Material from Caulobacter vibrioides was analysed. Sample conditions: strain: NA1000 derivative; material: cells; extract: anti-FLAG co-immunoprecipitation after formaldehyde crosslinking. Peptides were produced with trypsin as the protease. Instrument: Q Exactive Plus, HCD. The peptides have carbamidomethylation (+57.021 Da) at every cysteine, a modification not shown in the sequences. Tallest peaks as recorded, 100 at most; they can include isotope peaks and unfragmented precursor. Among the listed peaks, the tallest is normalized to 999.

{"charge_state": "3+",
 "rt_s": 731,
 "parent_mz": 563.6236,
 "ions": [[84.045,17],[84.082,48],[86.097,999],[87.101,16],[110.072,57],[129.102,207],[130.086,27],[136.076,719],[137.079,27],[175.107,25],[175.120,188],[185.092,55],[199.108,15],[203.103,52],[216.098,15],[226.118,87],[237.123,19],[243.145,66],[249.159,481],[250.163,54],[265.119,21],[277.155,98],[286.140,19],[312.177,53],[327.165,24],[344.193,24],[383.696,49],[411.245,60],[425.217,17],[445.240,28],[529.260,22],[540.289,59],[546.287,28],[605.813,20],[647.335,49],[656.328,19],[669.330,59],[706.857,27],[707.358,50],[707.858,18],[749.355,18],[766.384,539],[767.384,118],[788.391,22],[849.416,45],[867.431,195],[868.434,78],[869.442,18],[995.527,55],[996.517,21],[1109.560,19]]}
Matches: {"IYTTTNKTPEEVHR": 0.99}
Modified residues: none
Molecular formula: C73H117N21O25
Calculated monoisotopic mass: 1687.8529 Da
From protein: DUF885 domain-containing protein (CCNA_03148, A0A0H3CAV8)
Species: Caulobacter vibrioides
Observed mass: 1687.849 Da
Order not shown by the fragments: none
Ion assignments:
m/z 84.045: imm(E-H2O)
m/z 84.082: imm(K-NH3)
m/z 86.097: imm(L/I)
m/z 87.101: imm(L/I) 13C
m/z 110.072: imm(H)
m/z 136.076: imm(Y)
m/z 137.079: imm(Y) 13C
m/z 175.107: internal-TT-CO
m/z 175.120: y1
m/z 185.092: internal-TT-H2O
m/z 199.108: internal-TP
m/z 203.103: internal-TT
m/z 216.098: internal-TN
m/z 237.123: internal-YT-CO
m/z 243.145: internal-NK
m/z 249.159: a2
m/z 250.163: a2 13C
m/z 265.119: internal-YT
m/z 277.155: b2
m/z 312.177: y2
m/z 344.193: internal-TNK
m/z 383.696: y6++
m/z 411.245: y3
m/z 425.217: y7-H2O++
m/z 445.240: internal-TTNK
m/z 540.289: y4
m/z 546.287: y9-H2O++
m/z 605.813: y10++
m/z 647.335: y11-H2O++
m/z 656.328: y11++
m/z 669.330: y5
m/z 706.857: y12++
m/z 749.355: y6-NH3
m/z 766.384: y6
m/z 767.384: y6 13C
m/z 788.391: y13++
m/z 849.416: y7-H2O
m/z 867.431: y7
m/z 868.434: y7 13C
m/z 869.442: y7 13C2
m/z 995.527: y8
m/z 1109.560: y9